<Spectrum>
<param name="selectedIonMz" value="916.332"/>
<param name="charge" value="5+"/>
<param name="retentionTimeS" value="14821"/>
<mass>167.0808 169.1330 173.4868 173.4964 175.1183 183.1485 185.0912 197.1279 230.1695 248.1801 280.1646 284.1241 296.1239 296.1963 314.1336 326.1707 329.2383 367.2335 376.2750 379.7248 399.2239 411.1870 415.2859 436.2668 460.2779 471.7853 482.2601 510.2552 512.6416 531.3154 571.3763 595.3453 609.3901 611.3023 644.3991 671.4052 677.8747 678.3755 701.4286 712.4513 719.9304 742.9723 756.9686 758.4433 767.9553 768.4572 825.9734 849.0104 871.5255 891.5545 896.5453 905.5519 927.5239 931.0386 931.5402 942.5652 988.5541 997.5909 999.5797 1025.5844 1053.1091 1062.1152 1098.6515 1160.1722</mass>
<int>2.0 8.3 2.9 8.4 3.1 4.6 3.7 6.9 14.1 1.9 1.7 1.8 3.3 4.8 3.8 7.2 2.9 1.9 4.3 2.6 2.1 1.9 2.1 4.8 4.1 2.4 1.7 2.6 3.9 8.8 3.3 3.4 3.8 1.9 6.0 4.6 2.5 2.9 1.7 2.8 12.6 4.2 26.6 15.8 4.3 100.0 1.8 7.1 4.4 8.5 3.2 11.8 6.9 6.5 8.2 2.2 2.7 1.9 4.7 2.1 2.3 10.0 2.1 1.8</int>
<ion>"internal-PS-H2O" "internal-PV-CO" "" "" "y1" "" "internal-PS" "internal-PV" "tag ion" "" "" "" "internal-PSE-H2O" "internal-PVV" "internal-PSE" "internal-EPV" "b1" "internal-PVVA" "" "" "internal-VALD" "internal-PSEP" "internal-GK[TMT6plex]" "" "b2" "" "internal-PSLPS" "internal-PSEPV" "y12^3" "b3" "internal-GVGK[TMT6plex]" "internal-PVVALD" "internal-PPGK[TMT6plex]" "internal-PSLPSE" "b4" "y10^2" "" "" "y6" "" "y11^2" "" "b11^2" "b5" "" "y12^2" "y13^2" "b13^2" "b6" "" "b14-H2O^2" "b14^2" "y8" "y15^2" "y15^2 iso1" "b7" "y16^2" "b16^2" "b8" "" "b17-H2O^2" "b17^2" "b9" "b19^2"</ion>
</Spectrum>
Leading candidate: [TMT6plex]-VMAINLAGVGK[TMT6plex]PSLPSEPVVALDPIDPPGK[TMT6plex]PEVINVTR (very high)
Calculated monoisotopic mass: 4576.6275 Da
Matched intensity: 85%
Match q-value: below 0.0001
Residues the ladder does not order: G10-K11, P12-S13, P15-S16, P18-V19, V20-L22, P24-I25, G29-K30, P31-E32, V33-T37

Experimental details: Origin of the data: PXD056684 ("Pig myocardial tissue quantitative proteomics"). Source species: Sus scrofa domesticus. The sample: strain: Large White; material: myocardial tissue. Proteins were cut into peptides with trypsin. The instrument was Orbitrap Fusion, and the fragmentation method was HCD.